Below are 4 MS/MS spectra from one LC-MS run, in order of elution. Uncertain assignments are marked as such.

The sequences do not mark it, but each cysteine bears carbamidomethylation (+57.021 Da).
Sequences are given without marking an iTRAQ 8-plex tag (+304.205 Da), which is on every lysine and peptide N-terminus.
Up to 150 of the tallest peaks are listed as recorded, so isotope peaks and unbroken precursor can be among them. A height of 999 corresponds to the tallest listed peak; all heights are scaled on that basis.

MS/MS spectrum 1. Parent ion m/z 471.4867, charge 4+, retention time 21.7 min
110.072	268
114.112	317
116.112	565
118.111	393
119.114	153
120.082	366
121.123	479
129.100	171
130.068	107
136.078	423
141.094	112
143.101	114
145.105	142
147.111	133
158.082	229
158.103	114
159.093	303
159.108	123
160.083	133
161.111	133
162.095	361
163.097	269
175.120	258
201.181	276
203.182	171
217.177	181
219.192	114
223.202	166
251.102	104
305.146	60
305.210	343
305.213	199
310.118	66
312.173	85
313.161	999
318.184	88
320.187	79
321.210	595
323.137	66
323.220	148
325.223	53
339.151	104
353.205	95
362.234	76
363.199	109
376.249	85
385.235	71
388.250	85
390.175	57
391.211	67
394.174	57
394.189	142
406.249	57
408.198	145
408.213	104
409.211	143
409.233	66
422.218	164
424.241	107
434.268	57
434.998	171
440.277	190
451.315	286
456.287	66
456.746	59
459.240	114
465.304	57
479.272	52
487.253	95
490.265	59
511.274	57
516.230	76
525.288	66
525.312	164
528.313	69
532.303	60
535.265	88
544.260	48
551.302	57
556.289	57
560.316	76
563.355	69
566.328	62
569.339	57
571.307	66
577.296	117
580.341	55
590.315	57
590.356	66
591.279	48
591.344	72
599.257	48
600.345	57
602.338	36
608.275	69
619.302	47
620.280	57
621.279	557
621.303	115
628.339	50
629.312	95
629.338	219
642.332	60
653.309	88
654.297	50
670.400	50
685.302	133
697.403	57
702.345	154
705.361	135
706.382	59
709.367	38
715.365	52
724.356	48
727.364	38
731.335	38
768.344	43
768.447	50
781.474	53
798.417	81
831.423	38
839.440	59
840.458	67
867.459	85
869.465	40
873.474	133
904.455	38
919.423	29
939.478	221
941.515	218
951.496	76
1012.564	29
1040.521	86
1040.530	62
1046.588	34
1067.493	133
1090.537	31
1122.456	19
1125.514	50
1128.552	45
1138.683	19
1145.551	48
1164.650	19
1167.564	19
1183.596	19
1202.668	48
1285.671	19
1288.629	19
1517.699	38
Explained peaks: 175.12 [y1 +R] | 312.17 [y2 +H] | 459.24 [y3 +F] | 702.35 [y5 +QD] | 408.21 [y6^2 +I] | 590.36 [b2 +ER] | 939.48 [b5 +DYA] | 685.30 [y5-NH3] | 110.07 [Imm-H] | 136.08 [Imm-Y] | 305.21 [whole tag] | 114.11 [reporter] | 116.11 [reporter] | 118.11 [reporter] | 119.11 [reporter]
Proposed peptide: ERDYAEIQDFHR - possible

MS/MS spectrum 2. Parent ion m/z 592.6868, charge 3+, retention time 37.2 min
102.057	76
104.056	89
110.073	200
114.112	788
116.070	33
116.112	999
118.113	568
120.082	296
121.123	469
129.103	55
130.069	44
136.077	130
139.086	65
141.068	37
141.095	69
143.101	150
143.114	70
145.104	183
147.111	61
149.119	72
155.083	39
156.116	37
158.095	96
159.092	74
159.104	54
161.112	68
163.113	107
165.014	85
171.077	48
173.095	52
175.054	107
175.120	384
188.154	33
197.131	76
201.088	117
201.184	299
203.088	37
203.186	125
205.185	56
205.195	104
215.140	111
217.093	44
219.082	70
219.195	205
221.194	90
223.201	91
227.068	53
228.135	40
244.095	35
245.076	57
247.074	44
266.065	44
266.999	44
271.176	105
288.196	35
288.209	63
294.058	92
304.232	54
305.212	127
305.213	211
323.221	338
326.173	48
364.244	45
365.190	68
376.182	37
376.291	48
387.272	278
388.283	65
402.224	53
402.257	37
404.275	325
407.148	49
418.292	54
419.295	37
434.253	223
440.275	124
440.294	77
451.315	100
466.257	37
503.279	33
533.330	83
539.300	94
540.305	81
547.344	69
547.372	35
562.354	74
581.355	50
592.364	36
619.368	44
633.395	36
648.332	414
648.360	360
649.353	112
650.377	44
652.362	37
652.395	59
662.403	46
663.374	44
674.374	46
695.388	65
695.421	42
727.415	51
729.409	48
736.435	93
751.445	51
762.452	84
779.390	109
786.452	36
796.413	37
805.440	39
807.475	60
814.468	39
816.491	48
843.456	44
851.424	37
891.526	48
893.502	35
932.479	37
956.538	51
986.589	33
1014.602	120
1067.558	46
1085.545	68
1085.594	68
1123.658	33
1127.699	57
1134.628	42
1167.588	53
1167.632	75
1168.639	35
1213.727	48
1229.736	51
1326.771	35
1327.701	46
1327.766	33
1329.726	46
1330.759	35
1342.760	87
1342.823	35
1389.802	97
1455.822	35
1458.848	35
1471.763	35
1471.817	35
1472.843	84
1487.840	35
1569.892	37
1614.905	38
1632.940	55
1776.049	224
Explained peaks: none made
Proposed peptide: unassigned

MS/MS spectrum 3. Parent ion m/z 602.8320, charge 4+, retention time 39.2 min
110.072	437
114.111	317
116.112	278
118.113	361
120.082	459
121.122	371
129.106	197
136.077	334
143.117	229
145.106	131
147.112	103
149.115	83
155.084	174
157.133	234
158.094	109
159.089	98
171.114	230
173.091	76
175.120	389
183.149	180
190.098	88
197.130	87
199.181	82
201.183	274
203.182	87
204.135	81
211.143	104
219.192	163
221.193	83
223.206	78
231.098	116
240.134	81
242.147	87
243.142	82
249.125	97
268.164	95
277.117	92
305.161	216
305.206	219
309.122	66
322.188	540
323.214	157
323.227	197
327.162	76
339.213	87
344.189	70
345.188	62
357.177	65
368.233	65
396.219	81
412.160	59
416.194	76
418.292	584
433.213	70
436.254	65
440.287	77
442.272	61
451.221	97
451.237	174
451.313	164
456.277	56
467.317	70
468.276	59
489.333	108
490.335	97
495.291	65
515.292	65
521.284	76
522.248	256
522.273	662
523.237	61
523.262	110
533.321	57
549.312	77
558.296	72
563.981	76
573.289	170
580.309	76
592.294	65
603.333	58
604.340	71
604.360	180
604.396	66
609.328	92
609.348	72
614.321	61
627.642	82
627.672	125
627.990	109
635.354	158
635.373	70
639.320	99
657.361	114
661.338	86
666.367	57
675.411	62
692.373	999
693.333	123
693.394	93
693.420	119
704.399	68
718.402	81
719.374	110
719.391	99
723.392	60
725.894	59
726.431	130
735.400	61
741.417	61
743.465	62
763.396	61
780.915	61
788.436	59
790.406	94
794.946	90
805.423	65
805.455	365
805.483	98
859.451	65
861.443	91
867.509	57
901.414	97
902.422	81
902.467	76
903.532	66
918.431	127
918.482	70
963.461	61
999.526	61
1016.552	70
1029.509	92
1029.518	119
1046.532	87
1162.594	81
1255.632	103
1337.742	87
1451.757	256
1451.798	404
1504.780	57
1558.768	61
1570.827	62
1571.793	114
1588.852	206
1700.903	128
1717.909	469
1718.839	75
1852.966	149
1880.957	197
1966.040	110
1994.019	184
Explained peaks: none made
Proposed peptide: unidentified

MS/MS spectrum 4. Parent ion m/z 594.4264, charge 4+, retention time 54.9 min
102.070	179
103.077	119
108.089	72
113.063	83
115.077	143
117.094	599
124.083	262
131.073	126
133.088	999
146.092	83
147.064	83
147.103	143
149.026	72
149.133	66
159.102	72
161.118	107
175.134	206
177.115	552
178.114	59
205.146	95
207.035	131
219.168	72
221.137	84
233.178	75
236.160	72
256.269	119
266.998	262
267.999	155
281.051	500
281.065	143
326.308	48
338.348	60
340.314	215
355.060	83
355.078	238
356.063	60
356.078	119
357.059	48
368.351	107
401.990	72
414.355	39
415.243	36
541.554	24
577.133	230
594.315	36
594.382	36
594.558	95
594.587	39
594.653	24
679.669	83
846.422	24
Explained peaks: none made
Proposed peptide: none found

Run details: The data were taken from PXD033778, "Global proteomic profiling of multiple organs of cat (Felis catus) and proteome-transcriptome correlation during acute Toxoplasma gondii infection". The biological source of the sample is Felis catus. Tissue lysed in urea/thiourea, trypsin digestion, 8-plex iTRAQ labelling, SCX into 20 fractions, nanoLC on C18, TripleTOF 5600 data-dependent acquisition. Experimental condition: time: 7 days post-infection. The protease here was trypsin. Instrument of acquisition: TripleTOF 5600.